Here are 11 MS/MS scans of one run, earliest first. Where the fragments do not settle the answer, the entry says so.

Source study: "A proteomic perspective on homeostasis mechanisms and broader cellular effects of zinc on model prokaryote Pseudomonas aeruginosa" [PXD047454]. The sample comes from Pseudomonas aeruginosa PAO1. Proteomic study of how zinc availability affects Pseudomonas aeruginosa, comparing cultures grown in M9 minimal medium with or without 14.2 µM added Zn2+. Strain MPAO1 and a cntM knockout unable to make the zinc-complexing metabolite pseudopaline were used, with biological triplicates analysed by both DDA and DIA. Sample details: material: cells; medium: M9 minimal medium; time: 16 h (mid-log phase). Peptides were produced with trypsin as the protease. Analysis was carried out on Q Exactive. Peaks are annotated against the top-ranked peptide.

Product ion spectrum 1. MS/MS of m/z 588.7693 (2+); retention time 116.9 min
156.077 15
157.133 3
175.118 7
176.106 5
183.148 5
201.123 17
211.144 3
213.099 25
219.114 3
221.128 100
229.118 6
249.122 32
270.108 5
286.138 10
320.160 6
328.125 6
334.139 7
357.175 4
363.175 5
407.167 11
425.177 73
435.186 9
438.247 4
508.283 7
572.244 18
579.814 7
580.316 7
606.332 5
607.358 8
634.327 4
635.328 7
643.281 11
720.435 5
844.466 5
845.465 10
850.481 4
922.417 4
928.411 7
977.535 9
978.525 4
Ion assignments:
156.077 y_1+ +H
213.099 y_2+ +G
328.125 y_3+ +D
425.177 y_4+ +P
572.244 y_5+ +F
643.281 y_6+ +A
928.411 y_9+ +ADV
249.122 b_2+ +TF
320.160 b_3+ +A
435.186 b_4+ +D
407.167 y_4-H2O+
221.128 a_2+
219.114 int(FA)
270.108 int(PDG)
286.138 int(ADV)
334.139 int(FAD)
357.175 int(ADVA)
Top hit: TFADVAFPDGH
How sure: 99%

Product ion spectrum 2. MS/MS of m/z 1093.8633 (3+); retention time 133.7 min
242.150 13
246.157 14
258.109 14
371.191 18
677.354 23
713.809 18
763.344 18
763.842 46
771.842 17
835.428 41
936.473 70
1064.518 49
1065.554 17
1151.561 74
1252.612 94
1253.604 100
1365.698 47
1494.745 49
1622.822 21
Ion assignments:
246.157 y_2+ +AR
677.354 y_7+
835.428 y_9+ +SA
936.473 y_10+ +T
1064.518 y_11+ +Q
1151.561 y_12+ +S
1252.612 y_13+ +T
1365.698 y_14+ +I
1494.745 y_15+ +E
1622.822 y_16+ +Q
771.842 b_15++
713.809 b_14-NH3++
763.344 b_15-NH3++
242.150 int(IQ)
258.109 int(QE)
371.191 int(IQE)
763.842 b_15-NH3++ isotope
Top hit: QQASSAGHISNTM[+15.9949]NVIQEITSQTSAGTTATAR via the M+2 peak
How sure: 90%

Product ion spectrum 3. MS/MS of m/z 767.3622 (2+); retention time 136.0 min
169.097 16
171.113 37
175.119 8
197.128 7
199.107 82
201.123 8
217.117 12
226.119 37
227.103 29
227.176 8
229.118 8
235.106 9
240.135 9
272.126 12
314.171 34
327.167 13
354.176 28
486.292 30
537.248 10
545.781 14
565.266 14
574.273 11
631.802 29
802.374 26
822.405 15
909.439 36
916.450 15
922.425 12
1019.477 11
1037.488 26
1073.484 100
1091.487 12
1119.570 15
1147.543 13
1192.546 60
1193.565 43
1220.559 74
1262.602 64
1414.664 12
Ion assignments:
217.117 y_2+ +TP
314.171 y_3+ +P
822.405 y_7+
909.439 y_8+ +S
1037.488 y_9+ +Q
1262.602 y_11+ +PQ
272.126 b_3+ +AAE
1073.484 b_10+
1220.559 b_11+ +F
199.107 y_2-H2O+
1019.477 y_9-H2O+
1147.543 y_10-H2O+
226.119 int(PQ)
227.103 int(EP)
354.176 int(PQQ)
Top hit: AAEPQQSPIEFPTP, carrying a sodium ion in place of a proton (+21.982 Da) at an undetermined site
How sure: 90%

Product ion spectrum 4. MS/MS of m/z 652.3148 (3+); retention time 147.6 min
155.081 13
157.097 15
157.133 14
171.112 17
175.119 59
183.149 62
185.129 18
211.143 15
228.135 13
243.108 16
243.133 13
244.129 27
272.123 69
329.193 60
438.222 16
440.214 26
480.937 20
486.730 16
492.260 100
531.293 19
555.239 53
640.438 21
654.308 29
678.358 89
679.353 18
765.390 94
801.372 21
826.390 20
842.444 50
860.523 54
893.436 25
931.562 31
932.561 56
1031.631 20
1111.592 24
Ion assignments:
175.119 y_1+ +R
329.193 y_3+ +GP
492.260 y_4+ +Y
678.358 y_6+ +SV
765.390 y_7+ +S
893.436 y_8+ +Q
211.143 b_2+ +PL
440.214 b_4+ +ND
555.239 b_5+ +D
654.308 b_6+ +V
801.372 b_7+ +F
438.222 y_8-H2O++
183.149 a_2+
155.081 int(GP)
228.135 int(LN)
243.108 int(NQ)
Top hit: PLNDDVFFNQSSVYGPR
How sure: 99%

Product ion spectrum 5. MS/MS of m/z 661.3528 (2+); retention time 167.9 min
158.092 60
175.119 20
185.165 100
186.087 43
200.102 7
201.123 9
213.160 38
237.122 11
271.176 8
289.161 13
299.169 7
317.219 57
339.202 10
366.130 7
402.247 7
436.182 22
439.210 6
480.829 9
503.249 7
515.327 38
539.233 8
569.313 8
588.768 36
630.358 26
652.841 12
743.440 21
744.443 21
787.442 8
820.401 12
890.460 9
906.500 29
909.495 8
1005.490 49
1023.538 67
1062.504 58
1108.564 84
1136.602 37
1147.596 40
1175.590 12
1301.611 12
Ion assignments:
317.219 y_3+ +GIK
1023.538 y_9+
1136.602 y_10+ +L
186.087 b_2+ +NA
299.169 b_3+ +L
436.182 b_4+ +D[+21.9819]
890.460 b_8+
1005.490 b_9+ +D
1062.504 b_10+ +G
1175.590 b_11+ +I
158.092 a_2+
271.176 a_3+
1147.596 a_11+
652.841 parent-NH3++
185.165 int(IV-CO)
213.160 int(IV)
Top hit: NALDELIVDGIK + a sodium ion in place of a proton (+21.982 Da) (site open)
How sure: 90%

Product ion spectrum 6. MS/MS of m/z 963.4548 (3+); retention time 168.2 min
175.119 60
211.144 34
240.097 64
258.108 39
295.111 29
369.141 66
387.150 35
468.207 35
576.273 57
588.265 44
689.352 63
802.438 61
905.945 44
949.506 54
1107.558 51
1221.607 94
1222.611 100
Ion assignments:
175.119 y_1+ +R
576.273 y_5+
689.352 y_6+ +I
802.438 y_7+ +I
949.506 y_8+ +F
1221.607 y_11+ +NGT
258.108 b_2+ +EQ
387.150 b_3+ +E
240.097 b_2-H2O+
369.141 b_3-H2O+
468.207 b_4-H2O+
211.144 int(IP)
295.111 int(YM)
588.265 int(PLM[+15.9949]TE)
1222.611 y_11+ isotope
Top hit: EQEVYMGEIPLM[+15.9949]TENGTFIINGTER via the M+1 peak
How sure: 45%
Alternative assignments: EQEVYM[+15.9949]GEIPLMTENGTFIINGTER via the M+1 peak (prob. 40%)
Same sequence; the site is what is uncertain.

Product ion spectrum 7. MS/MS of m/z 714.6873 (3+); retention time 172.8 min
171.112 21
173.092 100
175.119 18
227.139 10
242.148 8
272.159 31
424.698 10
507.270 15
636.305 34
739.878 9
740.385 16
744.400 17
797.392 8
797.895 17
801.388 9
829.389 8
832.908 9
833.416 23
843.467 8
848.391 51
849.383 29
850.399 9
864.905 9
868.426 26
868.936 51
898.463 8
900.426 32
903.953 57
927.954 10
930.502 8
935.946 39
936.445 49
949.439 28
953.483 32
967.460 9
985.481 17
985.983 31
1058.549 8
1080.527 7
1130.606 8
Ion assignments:
175.119 y_1+ +R
507.270 y_4+ +FQG
636.305 y_5+ +E
848.391 y_7+ +PD
424.698 y_7++
949.439 y_8+ +T
829.389 y_14++
864.905 y_15++ +A
900.426 y_16++ +A
935.946 y_17++ +A
985.481 y_18++ +V
173.092 b_2+ +TA
272.159 b_3+ +V
967.460 b_10+
1080.527 b_11+ +I
797.392 y_14-CH4SO++
832.908 y_15-CH4SO++
868.426 y_16-CH4SO++
903.953 y_17-CH4SO++
953.483 y_18-CH4SO++
171.112 int(AV)
242.148 int(AVA)
936.445 y_17++ isotope
985.983 y_18++ isotope
Top hit: TAVAAADVVM[+15.9949]ILTPDEFQGR + a sodium ion in place of a proton (+21.982 Da) (site open)
How sure: 90%

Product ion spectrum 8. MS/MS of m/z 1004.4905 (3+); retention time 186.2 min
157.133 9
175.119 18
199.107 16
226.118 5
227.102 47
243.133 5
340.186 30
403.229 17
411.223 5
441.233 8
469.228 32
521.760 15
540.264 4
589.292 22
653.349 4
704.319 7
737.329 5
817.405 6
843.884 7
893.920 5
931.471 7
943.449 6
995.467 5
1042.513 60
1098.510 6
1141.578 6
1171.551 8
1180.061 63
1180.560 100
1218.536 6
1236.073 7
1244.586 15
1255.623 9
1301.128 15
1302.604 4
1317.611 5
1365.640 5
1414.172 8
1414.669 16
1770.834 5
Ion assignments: nothing assigned
Top hit: no peptide assigned

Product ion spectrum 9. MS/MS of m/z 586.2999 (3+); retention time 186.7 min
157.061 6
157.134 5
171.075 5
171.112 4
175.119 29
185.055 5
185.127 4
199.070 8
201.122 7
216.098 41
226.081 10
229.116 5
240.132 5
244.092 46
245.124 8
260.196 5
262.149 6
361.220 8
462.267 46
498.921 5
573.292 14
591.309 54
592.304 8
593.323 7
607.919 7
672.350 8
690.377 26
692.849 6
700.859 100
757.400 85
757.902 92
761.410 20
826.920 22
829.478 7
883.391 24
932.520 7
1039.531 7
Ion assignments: nothing assigned
Top hit: no reliable match

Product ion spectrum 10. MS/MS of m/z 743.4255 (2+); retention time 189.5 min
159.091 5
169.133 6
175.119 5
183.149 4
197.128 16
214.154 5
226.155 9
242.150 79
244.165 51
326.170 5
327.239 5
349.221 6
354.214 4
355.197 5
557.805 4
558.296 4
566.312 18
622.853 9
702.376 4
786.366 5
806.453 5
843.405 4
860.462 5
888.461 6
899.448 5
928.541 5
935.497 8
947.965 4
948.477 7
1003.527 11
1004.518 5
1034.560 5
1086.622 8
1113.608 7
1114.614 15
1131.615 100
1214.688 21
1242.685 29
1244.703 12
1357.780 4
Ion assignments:
244.165 y_2+ +PK
558.296 y_4+ +WQ
935.497 y_7+ +E[+21.9819]LI
1034.560 y_8+ +V
1131.615 y_9+ +P
566.312 y_9++
1244.703 y_10+ +L
622.853 y_10++
1357.780 y_11+ +L
242.150 b_3+ +GAL
702.376 b_7+
928.541 b_9+ +LI
1114.614 b_10+ +W
1242.685 b_11+ +Q
226.155 y_2-H2O+
354.214 y_3-H2O+
355.197 y_3-NH3+
1113.608 y_9-H2O+
557.805 y_9-NH3++
214.154 a_3+
1214.688 a_11+
169.133 int(PV-CO)
197.128 int(PV)
159.091 imm. W
Top hit: GALLPVELIWQPK + a sodium ion in place of a proton (+21.982 Da) (site open)
How sure: 90%

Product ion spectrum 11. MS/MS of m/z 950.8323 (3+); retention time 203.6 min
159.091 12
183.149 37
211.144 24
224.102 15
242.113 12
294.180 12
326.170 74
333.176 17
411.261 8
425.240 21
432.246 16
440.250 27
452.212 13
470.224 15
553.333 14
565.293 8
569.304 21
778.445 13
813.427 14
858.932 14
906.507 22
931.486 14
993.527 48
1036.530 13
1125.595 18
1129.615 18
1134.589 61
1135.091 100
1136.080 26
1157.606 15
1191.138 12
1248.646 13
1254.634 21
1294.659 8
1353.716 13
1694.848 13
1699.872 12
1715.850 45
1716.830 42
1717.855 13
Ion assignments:
333.176 y_3+ +GEK
432.246 y_4+ +V
569.304 y_5+ +H
813.427 y_7+ +LM
1125.595 y_10+ +ALQ
1715.850 y_15+
1036.530 y_19++
1134.589 y_21++ +PV
1191.138 y_22++ +L
1248.646 y_23++ +D
1353.716 y_25++ +PI
242.113 b_3+ +GSP
470.224 b_5+ +ID
224.102 b_3-H2O+
452.212 b_5-H2O+
565.293 b_6-H2O+
326.170 int(PID)
425.240 int(DLPV)
440.250 int(PVSGV)
553.333 int(PVSGVI)
159.091 imm. W
1135.091 y_21++ isotope
Top hit: GSPIDLPVSGVIPGWVEALQLMHVGEK and a sodium ion in place of a proton (+21.982 Da), position not fixed by the fragments
How sure: 40%